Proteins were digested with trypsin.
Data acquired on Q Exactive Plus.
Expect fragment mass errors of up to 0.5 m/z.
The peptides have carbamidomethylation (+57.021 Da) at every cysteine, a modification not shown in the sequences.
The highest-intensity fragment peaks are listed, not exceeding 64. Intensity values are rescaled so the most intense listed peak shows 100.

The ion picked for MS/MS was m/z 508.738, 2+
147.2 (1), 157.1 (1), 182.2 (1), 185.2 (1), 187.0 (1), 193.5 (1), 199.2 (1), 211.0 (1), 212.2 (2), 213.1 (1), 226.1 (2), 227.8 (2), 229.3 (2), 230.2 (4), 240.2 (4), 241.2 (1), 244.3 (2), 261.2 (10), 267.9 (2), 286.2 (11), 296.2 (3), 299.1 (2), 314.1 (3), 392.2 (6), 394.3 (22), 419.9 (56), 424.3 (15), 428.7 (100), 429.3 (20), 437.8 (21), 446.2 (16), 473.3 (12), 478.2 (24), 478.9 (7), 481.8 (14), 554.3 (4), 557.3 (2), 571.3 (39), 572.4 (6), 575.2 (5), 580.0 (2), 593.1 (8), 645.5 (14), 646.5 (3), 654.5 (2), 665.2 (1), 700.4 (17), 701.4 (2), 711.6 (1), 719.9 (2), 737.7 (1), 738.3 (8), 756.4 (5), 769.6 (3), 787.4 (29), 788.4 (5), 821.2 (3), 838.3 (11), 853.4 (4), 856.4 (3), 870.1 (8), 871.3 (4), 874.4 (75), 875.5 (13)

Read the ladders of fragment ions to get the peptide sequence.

The precursor at m/z 508.738, charge 2+, has a neutral mass of 1015.461 Da.

y ladder as read from the C-terminus, with water plus a proton (19.018) as the base:
y2 261.2: +242.2 = a mass that would fit E + L/I, or K/Q + N
y3 424.3: +163.1 = Y
y4 571.3: +147.0 = F
y5 700.4: +129.1 = E
y6 787.4: +87.0 = S
y7 874.4: +87.0 = S
MH+ - last y ion: 142.1 = possibly A + A

Reading from the N-terminal end, the b series starts at a proton (1.007):
b ion 230.2: +229.2 = a mass that would fit D + N, or K/Q + T
b ion 446.2: +216.0 = a mass that would fit D + T, or E + S
b ion 593.1: +146.9 = F
b ion 756.4: +163.3 = Y
Step from the last b ion to MH+ less water: 242.1 = a mass that would fit E + L/I, or K/Q + N

These singly charged ions give only part of the sequence: [gap 142.1]SSEFY[gap 242.2].

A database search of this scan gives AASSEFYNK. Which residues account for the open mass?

142.1: AA, 142.074 by calculation
242.2: NK, 242.138 by calculation
Peptide mass: 1015.461 Da (calculated).

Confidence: 0.99
Peak annotations:
b3	230.2
y2	261.2
y4++	286.2
b4-H2O	299.1
y6++	394.3
y3	424.3
y7-H2O++	428.7
y7++	437.8
b5	446.2
y8++	473.3
y4-NH3	554.3
y4	571.3
y4 M+1	572.4
b6	593.1
y5	700.4
y5 M+1	701.4
b7-H2O	738.3
b7	756.4
y6	787.4
y6 M+1	788.4
b8-NH3	853.4
y7-H2O	856.4
y7	874.4
y7 M+1	875.5